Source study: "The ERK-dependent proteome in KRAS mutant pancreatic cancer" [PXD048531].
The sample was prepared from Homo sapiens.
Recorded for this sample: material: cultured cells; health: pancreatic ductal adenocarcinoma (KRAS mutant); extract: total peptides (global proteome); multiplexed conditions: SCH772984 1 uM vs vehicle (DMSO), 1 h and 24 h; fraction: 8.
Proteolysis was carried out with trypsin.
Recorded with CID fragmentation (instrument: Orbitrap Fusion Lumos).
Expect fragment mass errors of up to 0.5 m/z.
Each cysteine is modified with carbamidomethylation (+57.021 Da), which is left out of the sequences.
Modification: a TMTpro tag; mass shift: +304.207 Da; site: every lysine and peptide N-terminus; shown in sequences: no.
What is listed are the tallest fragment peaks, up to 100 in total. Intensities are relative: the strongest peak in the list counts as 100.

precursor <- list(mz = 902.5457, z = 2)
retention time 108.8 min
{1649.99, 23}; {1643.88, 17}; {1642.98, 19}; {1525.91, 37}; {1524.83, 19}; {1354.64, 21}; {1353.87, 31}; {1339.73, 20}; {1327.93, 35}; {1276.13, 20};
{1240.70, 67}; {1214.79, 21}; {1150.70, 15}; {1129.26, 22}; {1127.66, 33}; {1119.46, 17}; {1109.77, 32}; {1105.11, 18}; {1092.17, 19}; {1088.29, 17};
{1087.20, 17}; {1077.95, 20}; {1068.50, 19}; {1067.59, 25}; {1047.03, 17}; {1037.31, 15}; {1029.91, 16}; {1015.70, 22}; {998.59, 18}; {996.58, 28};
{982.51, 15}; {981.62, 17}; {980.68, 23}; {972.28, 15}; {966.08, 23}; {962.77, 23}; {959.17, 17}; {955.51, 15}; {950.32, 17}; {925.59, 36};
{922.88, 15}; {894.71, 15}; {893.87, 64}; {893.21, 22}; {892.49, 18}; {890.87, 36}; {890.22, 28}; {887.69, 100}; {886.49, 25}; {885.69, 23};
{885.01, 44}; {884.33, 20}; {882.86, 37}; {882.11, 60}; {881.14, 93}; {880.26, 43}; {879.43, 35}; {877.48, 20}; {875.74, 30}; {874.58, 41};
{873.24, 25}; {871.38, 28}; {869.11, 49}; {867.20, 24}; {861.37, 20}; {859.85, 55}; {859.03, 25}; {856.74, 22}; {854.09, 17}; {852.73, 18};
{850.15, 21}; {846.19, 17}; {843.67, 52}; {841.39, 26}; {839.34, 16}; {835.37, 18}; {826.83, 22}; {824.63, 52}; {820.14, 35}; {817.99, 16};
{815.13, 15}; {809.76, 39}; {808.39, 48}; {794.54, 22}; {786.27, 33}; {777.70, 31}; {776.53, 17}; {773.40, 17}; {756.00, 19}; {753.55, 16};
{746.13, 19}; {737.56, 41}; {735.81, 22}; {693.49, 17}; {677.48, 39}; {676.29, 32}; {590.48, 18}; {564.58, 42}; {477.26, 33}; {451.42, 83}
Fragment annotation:
451.42,y1
477.26,b2
564.58,y2
590.48,b3
677.48,y3
737.56,b4
808.39,b5
824.63,y4
879.43,b6
893.87,precursor-H2O²⁺
925.59,y5
980.68,b7
981.62,b7 M+1
996.58,y6
1067.59,y7
1068.50,y7 M+1
1127.66,b8
1214.79,y8
1240.70,b9
1327.93,y9
1353.87,b10
Peptide call: GDLFAATFLIK, probability 99%
Modifications: only the fixed ones; Calculated monoisotopic mass: 1803.0792 Da; Intensity explained: 28%; Bond coverage: 9 of 10; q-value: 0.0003